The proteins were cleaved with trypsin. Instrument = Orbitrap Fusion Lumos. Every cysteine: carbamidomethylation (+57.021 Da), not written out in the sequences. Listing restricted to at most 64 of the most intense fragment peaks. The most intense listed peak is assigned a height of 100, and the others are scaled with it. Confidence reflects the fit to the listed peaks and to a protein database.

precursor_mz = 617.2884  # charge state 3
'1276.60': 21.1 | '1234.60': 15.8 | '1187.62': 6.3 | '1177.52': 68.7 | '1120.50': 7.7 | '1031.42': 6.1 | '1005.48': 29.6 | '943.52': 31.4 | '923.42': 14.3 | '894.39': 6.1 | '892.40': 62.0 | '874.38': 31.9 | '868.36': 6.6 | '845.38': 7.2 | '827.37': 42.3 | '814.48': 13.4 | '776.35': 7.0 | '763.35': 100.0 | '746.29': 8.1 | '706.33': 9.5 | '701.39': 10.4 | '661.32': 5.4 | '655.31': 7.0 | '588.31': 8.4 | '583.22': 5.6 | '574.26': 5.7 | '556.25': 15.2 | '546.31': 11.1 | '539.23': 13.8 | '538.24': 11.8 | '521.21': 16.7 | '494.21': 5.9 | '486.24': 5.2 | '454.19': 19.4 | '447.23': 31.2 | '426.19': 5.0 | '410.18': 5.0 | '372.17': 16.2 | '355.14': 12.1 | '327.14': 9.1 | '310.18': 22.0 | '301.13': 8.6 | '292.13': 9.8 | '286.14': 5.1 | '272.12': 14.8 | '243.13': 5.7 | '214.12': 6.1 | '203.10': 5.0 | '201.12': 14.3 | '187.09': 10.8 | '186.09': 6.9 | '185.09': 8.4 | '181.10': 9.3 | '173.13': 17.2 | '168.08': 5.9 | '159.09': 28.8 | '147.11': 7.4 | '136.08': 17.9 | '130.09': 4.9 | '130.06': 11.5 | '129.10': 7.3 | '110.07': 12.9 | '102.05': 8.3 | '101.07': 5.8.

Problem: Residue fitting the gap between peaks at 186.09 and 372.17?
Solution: Delta = 186.08; match: tryptophan (W) (residue mass 186.08).

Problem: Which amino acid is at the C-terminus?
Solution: Residue: lysine (K).

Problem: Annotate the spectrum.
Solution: y1 +K = 147.11; y2 +Y = 310.18; y3 +H = 447.23; y4 +V = 546.31; y5 +C = 706.33; y6 +G = 763.35; y7 +E = 892.40; y8 +L = 1005.48; y9 +D = 1120.50; y10 +G = 1177.52; y11 +V = 1276.60; b2 +QG = 186.09; b3 +W = 372.17; b5 +TT = 574.26; b8 +VGD = 845.38; y1-H2O = 129.10; y1-NH3 = 130.09; y7-H2O = 874.38; b2-H2O = 168.08; b3-NH3 = 355.14; b5-H2O = 556.25; b6-H2O = 655.31; b8-H2O = 827.37; a1 = 101.07; int(TV-CO) = 173.13; int(TT-H2O) = 185.09; int(TV) = 201.12; int(TT) = 203.10; int(LE) = 243.13; int(VGD) = 272.12; int(GDL) = 286.14; int(HY) = 301.13; int(GCVH) = 454.19; imm(E) = 102.05; imm(H) = 110.07; imm(Y) = 136.08; imm(W) = 159.09

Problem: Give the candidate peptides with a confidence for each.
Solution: QGWTTVGDLEGCVHYK
Estimated probability: 0.99
Other candidates: none